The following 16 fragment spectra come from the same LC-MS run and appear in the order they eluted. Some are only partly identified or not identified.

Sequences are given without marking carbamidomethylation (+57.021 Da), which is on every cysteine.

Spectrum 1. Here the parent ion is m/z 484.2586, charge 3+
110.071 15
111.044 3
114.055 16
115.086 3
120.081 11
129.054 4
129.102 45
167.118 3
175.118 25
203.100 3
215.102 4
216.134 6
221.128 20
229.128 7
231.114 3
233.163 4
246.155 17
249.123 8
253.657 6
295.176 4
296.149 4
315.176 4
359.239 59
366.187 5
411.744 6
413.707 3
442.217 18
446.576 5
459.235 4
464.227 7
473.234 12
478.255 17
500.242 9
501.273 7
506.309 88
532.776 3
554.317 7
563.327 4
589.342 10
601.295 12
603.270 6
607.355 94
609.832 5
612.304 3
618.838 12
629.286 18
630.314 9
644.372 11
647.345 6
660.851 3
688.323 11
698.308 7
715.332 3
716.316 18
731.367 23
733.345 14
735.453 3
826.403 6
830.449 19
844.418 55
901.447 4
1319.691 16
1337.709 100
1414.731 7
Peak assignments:
y1: 175.118
y2: 246.155
y3: 359.239
y4: 506.309
y4^2: 253.657
y5: 607.355
y6: 735.453
y7^2: 411.744
y9^2: 554.317
y10^2: 618.838
y11: 1337.709
y11^3: 446.576
b1: 114.055
b2: 215.102
b4: 500.242
b5: 629.286
b6: 716.316
b7: 844.418
b8^2: 473.234
y2-NH3: 229.128
y5-H2O: 589.342
y5-H2O^2: 295.176
y10-H2O^2: 609.832
y11-H2O: 1319.691
y11-NH3^2: 660.851
b6-H2O: 698.308
b7-H2O: 826.403
b7-H2O^2: 413.707
b8-H2O^2: 464.227
b11-NH3^2: 630.314
a5: 601.295
a6: 688.323
parent-H2O^3: 478.255
internal SK: 216.134
internal TF-CO: 221.128
internal TF-H2O: 231.114
internal TF: 249.123
internal RESK: 501.273
imm. F: 120.081
Proposed sequence: [Acetyl]-ATERESKTFLAR [near certain]
Molecular formula: C62H103N19O21
Calculated mass: 1449.7576 Da
Precursor neutral mass: 1449.754 Da
Order not fixed by the main ion series: none

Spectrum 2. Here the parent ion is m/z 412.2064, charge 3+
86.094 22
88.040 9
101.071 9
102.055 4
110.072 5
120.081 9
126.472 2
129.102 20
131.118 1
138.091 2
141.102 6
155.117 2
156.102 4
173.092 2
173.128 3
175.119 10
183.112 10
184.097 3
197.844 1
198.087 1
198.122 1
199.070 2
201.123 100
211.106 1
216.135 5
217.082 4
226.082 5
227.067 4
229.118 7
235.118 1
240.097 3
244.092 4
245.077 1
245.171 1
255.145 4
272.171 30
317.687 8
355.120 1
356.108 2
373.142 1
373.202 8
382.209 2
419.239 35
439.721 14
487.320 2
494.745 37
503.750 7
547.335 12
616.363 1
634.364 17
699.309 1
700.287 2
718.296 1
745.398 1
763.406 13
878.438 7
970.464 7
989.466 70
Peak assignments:
y1: 175.119
y2: 272.171
y3: 419.239
y4: 547.335
y5: 634.364
y5^2: 317.687
y6: 763.406
y6^2: 382.209
y7: 878.438
y7^2: 439.721
y8^2: 503.750
b2: 229.118
y2-NH3: 255.145
y6-H2O: 745.398
y6-H2O^2: 373.202
y8-NH3: 989.466
y8-H2O^2: 494.745
b2-H2O: 211.106
a1: 88.040
a2: 201.123
internal SK-H2O: 198.122
internal ES-H2O: 199.070
internal SK: 216.135
internal ES: 217.082
internal DE-H2O: 227.067
internal QD: 244.092
internal DE: 245.077
imm. L/I: 86.094
imm. Q: 101.071
imm. E: 102.055
imm. F: 120.081
Proposed sequence: DLQDESKFPR [near certain]
Molecular formula: C53H83N15O19
Calculated mass: 1233.5990 Da
Precursor neutral mass: 1233.597 Da
Order not fixed by the main ion series: D1-L2

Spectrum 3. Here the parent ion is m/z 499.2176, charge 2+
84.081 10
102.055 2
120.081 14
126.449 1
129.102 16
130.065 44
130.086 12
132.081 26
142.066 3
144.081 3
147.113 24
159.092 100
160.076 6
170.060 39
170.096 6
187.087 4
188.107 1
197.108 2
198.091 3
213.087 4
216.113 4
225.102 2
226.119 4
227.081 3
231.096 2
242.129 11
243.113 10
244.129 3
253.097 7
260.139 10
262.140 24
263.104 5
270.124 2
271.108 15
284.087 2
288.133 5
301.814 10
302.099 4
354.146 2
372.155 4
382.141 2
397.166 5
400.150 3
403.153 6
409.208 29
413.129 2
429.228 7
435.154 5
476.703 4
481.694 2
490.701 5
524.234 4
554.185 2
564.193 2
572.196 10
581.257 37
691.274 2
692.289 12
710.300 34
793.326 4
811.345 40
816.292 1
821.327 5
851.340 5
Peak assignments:
y1: 147.113
y2: 262.140
y3: 409.208
y4: 524.234
y5: 581.257
y6: 710.300
y7: 811.345
b2: 288.133
y1-H2O: 129.102
y1-NH3: 130.086
y2-H2O: 244.129
y6-H2O: 692.289
b2-H2O: 270.124
a2: 260.139
parent-NH3^2: 490.701
internal TE-H2O: 213.087
internal TE: 231.096
internal DF: 263.104
internal EGD-H2O: 284.087
internal EGD: 302.099
internal GDFD: 435.154
imm. K-NH3: 84.081
imm. E: 102.055
imm. F: 120.081
imm. W: 159.092
Proposed sequence: WTEGDFDK [near certain]
Molecular formula: C45H60N10O16
Calculated mass: 996.4189 Da
Precursor neutral mass: 996.421 Da
Order not fixed by the main ion series: none

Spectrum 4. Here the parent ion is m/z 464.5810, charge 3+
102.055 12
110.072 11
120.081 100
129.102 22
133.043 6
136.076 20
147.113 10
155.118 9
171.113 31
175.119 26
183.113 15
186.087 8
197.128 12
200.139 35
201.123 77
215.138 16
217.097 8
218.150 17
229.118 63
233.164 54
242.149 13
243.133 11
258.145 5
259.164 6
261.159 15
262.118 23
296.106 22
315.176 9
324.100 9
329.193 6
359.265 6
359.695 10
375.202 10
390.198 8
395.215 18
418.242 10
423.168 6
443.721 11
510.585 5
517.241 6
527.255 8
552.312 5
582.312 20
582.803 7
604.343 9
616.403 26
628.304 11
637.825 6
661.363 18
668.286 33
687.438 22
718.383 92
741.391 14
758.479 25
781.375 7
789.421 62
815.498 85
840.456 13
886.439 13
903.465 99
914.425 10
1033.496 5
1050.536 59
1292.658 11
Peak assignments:
y1: 175.119
y3: 418.242
y5: 604.343
y6: 661.363
y7: 718.383
y7^2: 359.695
y8: 789.421
y8^2: 395.215
y9: 903.465
y10: 1050.536
y11^2: 582.312
y12: 1292.658
b2: 229.118
y9-NH3: 886.439
y9-NH3^2: 443.721
y10-NH3: 1033.496
y12-H2O^2: 637.825
a2: 201.123
internal NA: 186.087
internal EL-CO: 215.138
internal LF-CO: 233.164
internal EL: 243.133
internal LF: 261.159
internal FN: 262.118
internal LFN: 375.202
imm. E: 102.055
imm. F: 120.081
Proposed sequence: VELFNAGGSVKDR [near certain]
Molecular formula: C60H98N18O20
Calculated mass: 1390.7205 Da
Precursor neutral mass: 1390.721 Da
Order not fixed by the main ion series: S9-V10, K11-D12

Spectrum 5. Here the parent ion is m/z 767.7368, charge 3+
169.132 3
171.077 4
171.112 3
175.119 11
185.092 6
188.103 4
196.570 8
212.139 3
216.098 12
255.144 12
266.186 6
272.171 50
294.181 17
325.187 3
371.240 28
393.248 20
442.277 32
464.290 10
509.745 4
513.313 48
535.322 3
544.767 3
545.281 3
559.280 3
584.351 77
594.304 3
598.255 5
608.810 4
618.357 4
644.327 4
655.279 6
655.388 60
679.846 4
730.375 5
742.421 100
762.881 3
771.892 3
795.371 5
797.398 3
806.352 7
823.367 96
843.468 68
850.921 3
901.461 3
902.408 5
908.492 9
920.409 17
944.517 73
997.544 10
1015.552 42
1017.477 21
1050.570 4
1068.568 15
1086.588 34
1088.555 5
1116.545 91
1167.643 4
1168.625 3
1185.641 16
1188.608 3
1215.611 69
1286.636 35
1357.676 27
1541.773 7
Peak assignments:
y1: 175.119
y2: 272.171
y3: 371.240
y4: 442.277
y5: 513.313
y6: 584.351
y7: 655.388
y8: 742.421
y9: 843.468
y10: 944.517
y11: 1015.552
y12: 1086.588
b2: 216.098
b6: 598.255
b7: 655.279
b9: 823.367
b11: 1017.477
b12: 1116.545
b13: 1215.611
b14: 1286.636
b15: 1357.676
y2-NH3: 255.144
y11-H2O: 997.544
y12-H2O: 1068.568
y13-H2O: 1167.643
y13-NH3: 1168.625
b9-NH3: 806.352
b10-H2O: 902.408
b17-H2O: 1541.773
b19-NH3^2: 850.921
a2: 188.103
a9: 795.371
a12: 1088.555
internal VA: 171.112
internal PPV: 294.181
internal PPVV: 393.248
internal PPVVA: 464.290
internal PPVVAA: 535.322
Proposed sequence: NTSASHGPAPPVVAATTSAAAAVPR [near certain]
Molecular formula: C98H161N31O33
Calculated mass: 2300.1873 Da
Precursor neutral mass: 2300.189 Da
Order not fixed by the main ion series: N1-T2, S3-H6, P8-A9

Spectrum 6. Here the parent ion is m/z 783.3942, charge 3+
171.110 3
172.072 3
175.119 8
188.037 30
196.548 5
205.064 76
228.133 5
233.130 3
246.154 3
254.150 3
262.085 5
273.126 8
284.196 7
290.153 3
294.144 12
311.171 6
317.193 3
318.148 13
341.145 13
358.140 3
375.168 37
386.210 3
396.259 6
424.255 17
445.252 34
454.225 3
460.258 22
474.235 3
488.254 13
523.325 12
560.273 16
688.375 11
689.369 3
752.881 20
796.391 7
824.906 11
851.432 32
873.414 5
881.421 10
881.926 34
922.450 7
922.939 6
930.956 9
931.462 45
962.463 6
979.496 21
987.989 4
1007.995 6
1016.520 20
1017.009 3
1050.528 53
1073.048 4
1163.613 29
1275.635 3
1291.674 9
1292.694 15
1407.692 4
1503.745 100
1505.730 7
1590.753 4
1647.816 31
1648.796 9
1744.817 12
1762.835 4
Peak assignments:
y1: 175.119
y2: 246.154
y3: 317.193
y4: 445.252
y5: 560.273
y6: 688.375
y7: 851.432
y8: 979.496
y9: 1050.528
y10: 1163.613
y11: 1291.674
y13: 1503.745
y15: 1647.816
y16^2: 881.421
y17^2: 930.956
b2: 205.064
b3: 318.148
b4: 375.168
b5: 488.254
y8-NH3: 962.463
y16-NH3: 1744.817
y17-NH3^2: 922.450
b3-CH4SO: 254.150
b4-CH4SO: 311.171
b5-CH4SO: 424.255
b6-CH4SO: 523.325
b19-NH3^2: 1007.995
a3: 290.153
a5: 460.258
internal NG: 172.072
internal IGI: 284.196
internal PDQ: 341.145
internal PDQL: 454.225
Proposed sequence: GM[Oxidation]IGIVNGSPDQLAQYKDQAAR [near certain]
Molecular formula: C99H162N30O34S
Calculated mass: 2347.1590 Da
Precursor neutral mass: 2347.161 Da
Order not fixed by the main ion series: G1-M2, G8-S9, P10-D11

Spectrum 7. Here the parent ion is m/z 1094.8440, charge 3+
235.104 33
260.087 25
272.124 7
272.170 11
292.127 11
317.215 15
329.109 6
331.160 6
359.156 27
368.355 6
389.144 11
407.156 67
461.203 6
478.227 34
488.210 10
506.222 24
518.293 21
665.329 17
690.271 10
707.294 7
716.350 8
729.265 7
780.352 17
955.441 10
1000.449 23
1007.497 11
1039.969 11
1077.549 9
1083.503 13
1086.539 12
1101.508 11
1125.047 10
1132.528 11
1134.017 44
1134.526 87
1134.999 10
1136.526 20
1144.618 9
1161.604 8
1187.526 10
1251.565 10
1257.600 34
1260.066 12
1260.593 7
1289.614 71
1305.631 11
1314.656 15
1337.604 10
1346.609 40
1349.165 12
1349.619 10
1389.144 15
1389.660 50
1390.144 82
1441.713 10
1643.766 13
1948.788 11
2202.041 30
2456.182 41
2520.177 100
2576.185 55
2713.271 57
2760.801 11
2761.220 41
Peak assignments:
y3: 317.215
y5: 518.293
y6: 665.329
y7: 780.352
y9: 1007.497
y13: 1337.604
y26: 2576.185
y28^2: 1389.144
b2: 235.104
b3: 292.127
b4: 407.156
b5: 506.222
b7: 707.294
y7-CH4SO: 716.350
y22-CH4SO: 2202.041
y25-NH3^2: 1251.565
y28-CH4SO: 2713.271
b4-H2O: 389.144
b5-H2O: 488.210
b7-NH3: 690.271
b11-NH3: 1000.449
b13-H2O: 1187.526
b17-NH3: 1643.766
a5: 478.227
internal SGD: 260.087
internal GDV: 272.124
internal SGDV: 359.156
Proposed sequence: FSGDVSNGPGVTSGLREPTSSDGANIDM[Oxidation]SNIGK [very likely]
Molecular formula: C134H216N40O54S
Calculated mass: 3281.5106 Da
Precursor neutral mass: 3281.510 Da
Order not fixed by the main ion series: F1-S2, S6-N7, G8-S20, S21-A24, N25-I26, S29-N30, I31-K33

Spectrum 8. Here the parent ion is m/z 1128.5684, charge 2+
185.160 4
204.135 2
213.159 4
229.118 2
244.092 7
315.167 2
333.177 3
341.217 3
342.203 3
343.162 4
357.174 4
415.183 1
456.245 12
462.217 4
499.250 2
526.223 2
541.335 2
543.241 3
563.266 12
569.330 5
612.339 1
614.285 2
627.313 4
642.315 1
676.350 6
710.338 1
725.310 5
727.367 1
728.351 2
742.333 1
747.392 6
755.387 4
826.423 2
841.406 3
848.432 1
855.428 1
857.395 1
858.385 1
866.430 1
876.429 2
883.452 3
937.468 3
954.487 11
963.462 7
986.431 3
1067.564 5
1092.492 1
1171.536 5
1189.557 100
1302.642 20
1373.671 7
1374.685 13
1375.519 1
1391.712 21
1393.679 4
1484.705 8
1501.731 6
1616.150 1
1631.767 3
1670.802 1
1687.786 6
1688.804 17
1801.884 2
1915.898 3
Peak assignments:
y2: 204.135
y3: 333.177
y4: 462.217
y5: 563.266
y6: 676.350
y7: 747.392
y8: 876.429
y9: 963.462
y10: 1092.492
y11: 1189.557
y12: 1302.642
y13: 1373.671
y14: 1501.731
y16: 1687.786
y18: 1915.898
b2: 213.159
b3: 341.217
b4: 456.245
b5: 569.330
b7: 755.387
b8: 883.452
b9: 954.487
b10: 1067.564
y3-H2O: 315.167
y11-H2O: 1171.536
y14-NH3: 1484.705
b8-NH3: 866.430
b9-NH3: 937.468
a5: 541.335
internal DL: 229.118
internal QD: 244.092
internal VQD: 343.162
internal QDL: 357.174
internal DLGE: 415.183
Proposed sequence: IVQDLGEQALPESEALTEEGK [near certain]
Molecular formula: C96H158N24O38
Calculated mass: 2255.1169 Da
Precursor neutral mass: 2255.122 Da
Order not fixed by the main ion series: I1-V2, G6-E7, G20-K21

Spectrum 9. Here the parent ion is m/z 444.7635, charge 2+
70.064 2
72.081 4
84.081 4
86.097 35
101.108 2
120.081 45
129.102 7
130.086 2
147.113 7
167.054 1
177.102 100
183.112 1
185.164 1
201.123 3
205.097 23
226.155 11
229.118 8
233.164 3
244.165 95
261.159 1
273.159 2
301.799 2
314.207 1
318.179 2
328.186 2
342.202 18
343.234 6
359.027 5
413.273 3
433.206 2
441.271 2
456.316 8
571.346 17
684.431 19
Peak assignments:
y1: 147.113
y2: 244.165
y3: 343.234
y4: 456.316
y5: 571.346
y6: 684.431
b2: 205.097
b3: 318.179
b4: 433.206
y1-H2O: 129.102
y1-NH3: 130.086
y2-H2O: 226.155
a2: 177.102
internal LD-CO: 201.123
internal LD: 229.118
internal FL-CO: 233.164
internal FL: 261.159
internal DLV: 328.186
internal LDL: 342.202
internal LDLV: 441.271
imm. P: 70.064
imm. V: 72.081
imm. K-NH3: 84.081
imm. L/I: 86.097
imm. K: 101.108
imm. F: 120.081
Proposed sequence: GFLDLVPK [near certain]
Molecular formula: C43H69N9O11
Calculated mass: 887.5117 Da
Precursor neutral mass: 887.512 Da
Order not fixed by the main ion series: G1-F2

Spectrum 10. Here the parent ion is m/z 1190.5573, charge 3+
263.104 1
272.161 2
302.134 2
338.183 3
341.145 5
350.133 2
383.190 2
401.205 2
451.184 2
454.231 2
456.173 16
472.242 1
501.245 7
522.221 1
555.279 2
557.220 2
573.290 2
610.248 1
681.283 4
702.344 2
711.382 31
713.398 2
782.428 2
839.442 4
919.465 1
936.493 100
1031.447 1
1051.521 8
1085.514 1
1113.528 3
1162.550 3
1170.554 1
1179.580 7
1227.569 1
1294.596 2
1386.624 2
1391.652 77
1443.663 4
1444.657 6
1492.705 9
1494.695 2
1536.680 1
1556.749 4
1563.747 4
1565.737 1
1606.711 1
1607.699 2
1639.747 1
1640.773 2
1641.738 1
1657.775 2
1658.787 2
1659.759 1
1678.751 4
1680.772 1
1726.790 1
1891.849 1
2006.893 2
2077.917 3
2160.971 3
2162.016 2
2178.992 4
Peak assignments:
y2: 338.183
y3: 501.245
y5: 711.382
y6: 782.428
y7: 839.442
y8: 936.493
y9: 1051.521
y10: 1179.580
y11: 1294.596
y12: 1391.652
y13: 1492.705
y14: 1563.747
y15: 1678.751
b3: 272.161
b4: 401.205
b5: 472.242
b6: 573.290
b10: 1113.528
b11: 1170.554
b12: 1227.569
b14: 1443.663
b15: 1556.749
b16: 1657.775
b18: 1891.849
b19: 2006.893
b20: 2077.917
b21: 2178.992
y8-NH3: 919.465
y10-NH3: 1162.550
b4-H2O: 383.190
b5-H2O: 454.231
b6-H2O: 555.279
b7-H2O: 702.344
b16-H2O: 1639.747
b16-NH3: 1640.773
b17-H2O: 1726.790
b21-H2O: 2160.971
internal FD: 263.104
internal TEA: 302.134
internal PDQ: 341.145
internal SFD: 350.133
internal TSFD: 451.184
internal PDQD: 456.173
internal PDQDPG: 610.248
b14 13C: 1444.657
b16 13C: 1658.787
Proposed sequence: AVTEATFQQHGGTDLTSFDATPDQDPGAPIYYR [near certain]
Molecular formula: C157H229N41O55
Calculated mass: 3568.6383 Da
Precursor neutral mass: 3568.650 Da
Order not fixed by the main ion series: A1-T3, F7-H10, T13-D14, S17-F18, P29-I30, Y32-R33

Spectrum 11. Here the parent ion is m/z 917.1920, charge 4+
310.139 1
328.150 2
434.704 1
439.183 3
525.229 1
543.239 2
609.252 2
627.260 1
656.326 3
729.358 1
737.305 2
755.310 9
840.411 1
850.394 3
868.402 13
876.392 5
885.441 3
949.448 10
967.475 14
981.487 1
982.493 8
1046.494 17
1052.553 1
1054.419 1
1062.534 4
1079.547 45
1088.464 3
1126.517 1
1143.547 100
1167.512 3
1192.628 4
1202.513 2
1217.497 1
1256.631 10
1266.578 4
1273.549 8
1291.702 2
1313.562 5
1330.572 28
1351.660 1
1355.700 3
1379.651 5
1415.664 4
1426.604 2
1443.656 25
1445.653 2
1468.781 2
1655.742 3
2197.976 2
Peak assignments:
y8: 949.448
y9: 1046.494
y10: 1143.547
y11: 1256.631
y12: 1355.700
y13: 1468.781
b6: 729.358
b7: 876.392
b9: 1088.464
b10: 1202.513
b11: 1273.549
b12: 1330.572
b13: 1443.656
b15: 1655.742
b20: 2197.976
y8-CH4SO: 885.441
y9-CH4SO: 982.493
y10-CH4SO: 1079.547
y10-NH3: 1126.517
y11-CH4SO: 1192.628
y12-CH4SO: 1291.702
b12-CH4SO: 1266.578
b13-CH4SO: 1379.651
a13: 1415.664
internal PDP: 310.139
internal PET: 328.150
internal PDPE: 439.183
internal PETSQ: 543.239
internal PDPETS: 627.260
internal PETSQI: 656.326
Proposed sequence: LYSLHDM[Oxidation]PDNAGIPDPETSQIVLPPPM[Oxidation]NLSSER [very likely]
Molecular formula: C158H249N41O55S2
Calculated mass: 3664.7389 Da
Precursor neutral mass: 3664.739 Da
Order not fixed by the main ion series: L1-D6, P8-D9, P14-D15, P16-Q20, P26-R33

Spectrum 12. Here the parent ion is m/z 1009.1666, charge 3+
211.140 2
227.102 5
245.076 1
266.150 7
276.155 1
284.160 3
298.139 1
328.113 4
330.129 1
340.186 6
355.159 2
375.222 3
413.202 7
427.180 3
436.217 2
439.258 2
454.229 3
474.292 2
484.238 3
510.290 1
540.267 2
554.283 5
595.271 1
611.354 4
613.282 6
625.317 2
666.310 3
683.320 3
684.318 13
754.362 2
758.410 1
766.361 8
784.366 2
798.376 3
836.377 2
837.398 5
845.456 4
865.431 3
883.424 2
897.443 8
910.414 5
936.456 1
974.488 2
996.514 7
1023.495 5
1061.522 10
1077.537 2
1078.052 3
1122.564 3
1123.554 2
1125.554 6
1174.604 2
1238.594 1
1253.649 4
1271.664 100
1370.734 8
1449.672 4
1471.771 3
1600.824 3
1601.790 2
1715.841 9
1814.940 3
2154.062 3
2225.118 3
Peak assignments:
y2: 276.155
y3: 375.222
y4: 474.292
y5: 611.354
y6: 758.410
y7: 845.456
y8: 974.488
y9: 1061.522
y10: 1174.604
y11: 1271.664
y12: 1370.734
y13: 1471.771
y14: 1600.824
y15: 1715.841
y16: 1814.940
y19: 2154.062
y19^2: 1077.537
y20: 2225.118
y11-H2O: 1253.649
b4-H2O: 355.159
b5-H2O: 454.229
internal PE: 227.102
internal DE: 245.076
internal PSV-H2O: 266.150
internal PSV: 284.160
internal EAP: 298.139
internal EAE: 330.129
internal PEI: 340.186
internal PSVE: 413.202
internal EAPE: 427.180
internal PSVEA: 484.238
internal PEIVD: 554.283
internal PSVEAE: 613.282
internal PEIVDE: 683.320
Proposed sequence: STPSVEAEAPEIVDETVPLSESFHVVEK [near certain]
Molecular formula: C133H209N31O49
Calculated mass: 3024.4815 Da
Precursor neutral mass: 3024.478 Da
Order not fixed by the main ion series: S1-E8, P10-I12, E27-K28

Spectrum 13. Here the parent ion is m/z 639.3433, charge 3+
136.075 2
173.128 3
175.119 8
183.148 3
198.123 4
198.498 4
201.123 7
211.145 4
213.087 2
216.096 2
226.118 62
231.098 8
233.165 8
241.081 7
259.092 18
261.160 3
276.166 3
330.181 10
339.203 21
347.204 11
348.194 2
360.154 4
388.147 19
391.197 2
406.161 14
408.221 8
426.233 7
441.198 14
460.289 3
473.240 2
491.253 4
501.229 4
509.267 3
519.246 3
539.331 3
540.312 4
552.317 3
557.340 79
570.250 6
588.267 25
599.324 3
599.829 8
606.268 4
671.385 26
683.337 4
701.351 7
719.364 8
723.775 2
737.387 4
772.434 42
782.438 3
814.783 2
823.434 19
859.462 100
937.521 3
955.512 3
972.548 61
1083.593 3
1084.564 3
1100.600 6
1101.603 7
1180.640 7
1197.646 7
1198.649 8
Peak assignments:
y1: 175.119
y2: 276.166
y3: 347.204
y4: 460.289
y5: 557.340
y6: 671.385
y7: 772.434
y8: 859.462
y9: 972.548
y10: 1100.600
y11: 1197.646
y11^2: 599.324
b2: 259.092
b3: 406.161
b4: 519.246
b5: 606.268
b6: 719.364
y3-NH3: 330.181
y5-H2O: 539.331
y5-NH3: 540.312
y9-NH3: 955.512
y10-NH3: 1083.593
y11-NH3: 1180.640
b2-H2O: 241.081
b3-H2O: 388.147
b4-H2O: 501.229
b5-H2O: 588.267
b6-H2O: 701.351
a2: 231.098
a4: 491.253
internal LS-CO: 173.128
internal LP-CO: 183.148
internal PQ-CO: 198.123
internal LS: 201.123
internal LP: 211.145
internal TN: 216.096
internal PQ: 226.118
internal FL-CO: 233.165
internal FL: 261.160
internal LPQ: 339.203
internal FLS: 348.194
internal SLPQ: 426.233
y10 13C: 1101.603
y11 13C: 1198.649
Proposed sequence: EEFLSLPQISTNPLATR [near certain]
Molecular formula: C85H138N22O28
Calculated mass: 1915.0051 Da
Precursor neutral mass: 1915.008 Da
Order not fixed by the main ion series: none

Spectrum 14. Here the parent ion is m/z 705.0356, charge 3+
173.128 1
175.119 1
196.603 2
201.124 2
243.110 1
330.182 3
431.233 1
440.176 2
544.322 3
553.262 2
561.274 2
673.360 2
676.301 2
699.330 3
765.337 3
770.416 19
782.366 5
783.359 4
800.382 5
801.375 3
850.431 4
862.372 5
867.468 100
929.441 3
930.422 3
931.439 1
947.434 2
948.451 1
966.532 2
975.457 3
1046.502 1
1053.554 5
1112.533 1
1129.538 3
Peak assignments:
y1: 175.119
y3: 431.233
y4: 544.322
y5: 673.360
y6: 770.416
y7: 867.468
y8: 966.532
y9: 1053.554
b2: 243.110
b6: 699.330
b7: 800.382
b8: 947.434
y7-NH3: 850.431
b4-NH3: 440.176
b5-NH3: 553.262
b7-H2O: 782.366
b7-NH3: 783.359
b8-H2O: 929.441
b8-NH3: 930.422
b10-H2O: 1129.538
internal LS-CO: 173.128
internal LS: 201.124
Proposed sequence: QNVDLETFLSVPPEIQQR [near certain]
Molecular formula: C93H149N25O31
Calculated mass: 2112.0851 Da
Precursor neutral mass: 2112.085 Da
Order not fixed by the main ion series: Q1-N2, V3-E6

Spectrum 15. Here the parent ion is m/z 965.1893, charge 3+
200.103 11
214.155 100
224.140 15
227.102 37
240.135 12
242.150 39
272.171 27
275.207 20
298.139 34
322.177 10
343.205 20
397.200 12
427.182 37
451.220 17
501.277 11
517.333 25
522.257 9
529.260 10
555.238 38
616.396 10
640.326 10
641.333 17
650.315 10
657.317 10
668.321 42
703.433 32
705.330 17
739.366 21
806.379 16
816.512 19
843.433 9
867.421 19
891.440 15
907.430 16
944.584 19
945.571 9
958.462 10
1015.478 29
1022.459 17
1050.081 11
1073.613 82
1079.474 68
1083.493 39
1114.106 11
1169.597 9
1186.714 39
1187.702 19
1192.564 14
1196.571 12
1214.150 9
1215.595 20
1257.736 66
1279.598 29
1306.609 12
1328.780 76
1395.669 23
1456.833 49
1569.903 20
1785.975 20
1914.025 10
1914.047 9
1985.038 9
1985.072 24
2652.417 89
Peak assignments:
y2: 275.207
y4: 517.333
y5: 616.396
y6: 703.433
y7: 816.512
y8: 944.584
y9: 1073.613
y10: 1186.714
y11: 1257.736
y12: 1328.780
y13: 1456.833
y14: 1569.903
y16: 1785.975
y17: 1914.047
y18: 1985.072
y24: 2652.417
b2: 242.150
b6: 668.321
b2-H2O: 224.140
b3-NH3: 322.177
b4-NH3: 451.220
b5-NH3: 522.257
b6-H2O: 650.315
b8-H2O: 891.440
b11-NH3: 1192.564
b12-H2O: 1306.609
a2: 214.155
a6: 640.326
internal AQ: 200.103
internal PE: 227.102
internal PEA: 298.139
internal PEAE: 427.182
internal PEAEQ: 555.238
Proposed sequence: QLPEAEQLAQTDIQAAIEQLSVLEKK [near certain]
Molecular formula: C126H213N33O44
Calculated mass: 2892.5444 Da
Precursor neutral mass: 2892.546 Da
Order not fixed by the main ion series: Q1-L2, P3-E6, Q7-L8, T11-D12, L23-E24
Probably co-isolated: VASIATTLLEMGADEISLGDTTGM[Oxidation]GTAPR (3+), giving y2 272.171, y3 343.205, y5 501.277, y7 705.330, y8 806.379, y9 907.430, y10 1022.459, y11 1079.474, y13 1279.598

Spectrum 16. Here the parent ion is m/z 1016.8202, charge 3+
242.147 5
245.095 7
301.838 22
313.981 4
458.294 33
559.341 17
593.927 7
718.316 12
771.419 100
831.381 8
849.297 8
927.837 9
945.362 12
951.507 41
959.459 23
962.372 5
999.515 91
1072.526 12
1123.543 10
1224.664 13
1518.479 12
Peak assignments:
y4: 458.294
y5: 559.341
y7: 771.419
y9: 999.515
b9: 849.297
b10: 962.372
b10-NH3: 945.362
internal LQ: 242.147
Proposed sequence: GESGANDSMIPLM[Oxidation]DNFLQIPMPDTPLTK [toss-up]
Precursor neutral mass: 3047.439 Da

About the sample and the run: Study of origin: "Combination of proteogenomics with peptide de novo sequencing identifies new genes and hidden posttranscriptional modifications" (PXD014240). The sample was sourced from Sordaria macrospora. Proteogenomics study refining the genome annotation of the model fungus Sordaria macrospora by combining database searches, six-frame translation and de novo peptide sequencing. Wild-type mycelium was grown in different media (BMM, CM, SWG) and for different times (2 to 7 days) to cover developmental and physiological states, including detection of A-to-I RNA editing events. The peptides come from proteins digested with trypsin.